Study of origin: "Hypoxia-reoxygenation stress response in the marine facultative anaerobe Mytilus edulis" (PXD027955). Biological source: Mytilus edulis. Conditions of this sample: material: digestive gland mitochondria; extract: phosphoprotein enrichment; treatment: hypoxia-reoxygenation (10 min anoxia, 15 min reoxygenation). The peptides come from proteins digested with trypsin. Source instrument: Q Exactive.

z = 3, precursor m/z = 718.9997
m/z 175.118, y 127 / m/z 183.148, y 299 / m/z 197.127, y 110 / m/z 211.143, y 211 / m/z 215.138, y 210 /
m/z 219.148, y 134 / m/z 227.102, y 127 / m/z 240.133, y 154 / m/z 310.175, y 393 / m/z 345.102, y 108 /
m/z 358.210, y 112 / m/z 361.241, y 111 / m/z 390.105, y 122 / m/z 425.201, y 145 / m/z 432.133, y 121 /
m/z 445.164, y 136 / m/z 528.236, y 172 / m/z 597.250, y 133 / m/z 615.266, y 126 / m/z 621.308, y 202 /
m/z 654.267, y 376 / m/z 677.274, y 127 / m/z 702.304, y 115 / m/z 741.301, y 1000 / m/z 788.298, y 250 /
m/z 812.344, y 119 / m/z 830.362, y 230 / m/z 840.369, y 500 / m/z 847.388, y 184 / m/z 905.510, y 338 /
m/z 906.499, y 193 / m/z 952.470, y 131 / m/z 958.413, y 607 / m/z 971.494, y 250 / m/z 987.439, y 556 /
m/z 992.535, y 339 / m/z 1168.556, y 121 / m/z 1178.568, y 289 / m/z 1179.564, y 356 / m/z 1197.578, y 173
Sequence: GIC(+57.02)FHSQQPLFVSGGDDYK
Conf.: confident
Error: -3.1 ppm | Bonds covered: 12 of 18 | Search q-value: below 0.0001 | Stretches of unproven order: G1-H5, G15-D16, Y18-K19
Peaks accounted for:
183.148 → internal-PL-CO
211.143 → internal-PL
310.175 → y2
345.102 → internal-GGDD
358.210 → internal-PLF
425.201 → y3
445.164 → internal-C(+57.02)FH
528.236 → b9++
597.250 → y5
615.266 → b5
654.267 → y6
702.304 → b6
741.301 → y7
812.344 → b7-H2O
830.362 → b7
840.369 → y8
958.413 → b8
987.439 → y9
1168.556 → b10
1179.564 → y11-H2O
1197.578 → y11